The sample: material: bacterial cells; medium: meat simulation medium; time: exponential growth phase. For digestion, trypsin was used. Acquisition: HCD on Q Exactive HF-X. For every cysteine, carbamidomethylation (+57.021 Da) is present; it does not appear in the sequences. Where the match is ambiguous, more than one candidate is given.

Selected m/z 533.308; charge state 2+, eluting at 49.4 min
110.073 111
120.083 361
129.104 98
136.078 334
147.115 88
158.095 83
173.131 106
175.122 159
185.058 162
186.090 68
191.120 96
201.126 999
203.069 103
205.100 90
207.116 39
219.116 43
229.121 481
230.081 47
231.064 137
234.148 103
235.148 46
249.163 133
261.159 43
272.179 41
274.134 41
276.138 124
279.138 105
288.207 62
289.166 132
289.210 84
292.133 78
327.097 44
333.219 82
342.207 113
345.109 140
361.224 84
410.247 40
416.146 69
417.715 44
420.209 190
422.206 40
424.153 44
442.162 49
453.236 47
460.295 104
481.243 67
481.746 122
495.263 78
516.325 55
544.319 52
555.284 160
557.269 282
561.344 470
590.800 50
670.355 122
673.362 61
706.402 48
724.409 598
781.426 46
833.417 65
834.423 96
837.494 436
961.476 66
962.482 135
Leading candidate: DILYTVVSR [55%] / DLLYTAITR [40%]
More than one sequence is compatible with the scan.
Identified fragments, assuming the first: a2 (201.126), y6 (724.409), b2 (229.121), y5 (561.344), y7 (837.494), Imm-Y (136.078), y1 (175.122), b3 (342.207), y4 (460.295), y3 (361.224), y1-NH3 (158.095), y5-NH3 (544.319), y6-H2O (706.402), y7-H2O 2+ (410.247)
Further peaks fit a co-eluting peptide: DDNAAFGAYLHMGGR [z=3] - b2 (231.064), y3 (289.166), b3 (345.109), b4 (416.146), y4 (420.209), y5 (557.269), y6 (670.355), y7 (833.417), y9 (961.476)